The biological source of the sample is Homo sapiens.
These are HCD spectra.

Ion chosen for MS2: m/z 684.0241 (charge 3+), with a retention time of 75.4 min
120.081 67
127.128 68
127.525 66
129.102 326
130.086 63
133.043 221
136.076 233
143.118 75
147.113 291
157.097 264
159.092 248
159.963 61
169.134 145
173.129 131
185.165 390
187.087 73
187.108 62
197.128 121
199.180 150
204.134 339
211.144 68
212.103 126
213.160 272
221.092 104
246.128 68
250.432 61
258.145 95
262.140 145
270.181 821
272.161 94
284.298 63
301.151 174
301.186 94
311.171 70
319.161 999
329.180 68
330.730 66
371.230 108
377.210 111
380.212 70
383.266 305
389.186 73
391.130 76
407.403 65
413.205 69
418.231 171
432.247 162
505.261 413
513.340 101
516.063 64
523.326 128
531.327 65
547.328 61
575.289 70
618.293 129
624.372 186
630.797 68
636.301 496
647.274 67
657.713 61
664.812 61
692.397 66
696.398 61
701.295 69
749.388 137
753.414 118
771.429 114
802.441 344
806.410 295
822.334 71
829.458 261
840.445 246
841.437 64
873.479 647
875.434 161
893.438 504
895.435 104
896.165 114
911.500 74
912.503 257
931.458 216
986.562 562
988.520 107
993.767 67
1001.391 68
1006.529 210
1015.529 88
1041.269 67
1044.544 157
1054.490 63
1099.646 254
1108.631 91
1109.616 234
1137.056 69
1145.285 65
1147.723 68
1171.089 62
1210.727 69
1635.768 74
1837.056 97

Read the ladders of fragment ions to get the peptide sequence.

The 3+ precursor ion, m/z 684.0241, has neutral mass 2049.050 Da.

y ions read from the C-terminal end; the starting point is water plus a proton (19.018):
y1 147.113: +128.095 = K
y2 204.134: +57.021 = G
y3 319.161: +115.027 = possibly D
y4 418.231: +99.070 = V
y5 505.261: +87.030 = S
y6 636.301: +131.040 = M
y7 749.388: +113.087 = L/I
y8 806.410: +57.022 = G
y9 893.438: +87.028 = S
y10 1006.529: +113.091 = L/I
Subtracting the last y ion from MH+: 1043.53 = unidentified residues

b series, read from the N-terminus, beginning at a proton (1.007):
b2 213.160: +212.153 = a gap, perhaps L/I + V
b3 270.181: +57.021 = G
b4 371.230: +101.049 = T
b? 771.429: +400.199 = unidentified residues
b? 931.458: +160.029 = C(+57.02)
b? 1044.544: +113.086 = L/I

Reading, N- to C-terminus: {212.153}GT{400.199}C[+57.0215]LLSGLMSV{115.027}GK (unresolved stretches are given as masses). Each L may be isoleucine.

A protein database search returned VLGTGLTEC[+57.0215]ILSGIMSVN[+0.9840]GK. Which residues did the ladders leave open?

VL weighs 212.152, for the gap of 212.153.
GLTE weighs 400.196, for the gap of 400.199.
N[+0.9840] weighs 115.027, for the gap of 115.027.
Its calculated mass is 2049.049 Da, and the precursor gives 2049.050.

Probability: 99%
Interpreted peaks: 129.102: y1-H2O+ | 130.086: y1-NH3+ | 133.043: C(cam) immonium | 147.113: y1+ | 185.165: a2+ | 187.108: y2-NH3+ | 204.134: y2+ | 213.160: b2+ | 258.145: LSG internal | 270.181: b3+ | 272.161: LGT internal | 301.151: y3-H2O+ | 319.161: y3+ | 329.180: LGTG internal | 371.230: b4+ | 389.186: SGIM internal | 391.130: TEC[+57.0215] internal | 418.231: y4+ | 505.261: y5+ | 523.326: b6-H2O+ | 618.293: y6-H2O+ | 624.372: b7-H2O+ | 636.301: y6+ | 749.388: y7+ | 753.414: b8-H2O+ | 771.429: b8+ | 806.410: y8+ | 875.434: y9-H2O+ | 893.438: y9+ | 931.458: b9+ | 988.520: y10-H2O+ | 1006.529: y10+ | 1044.544: b10+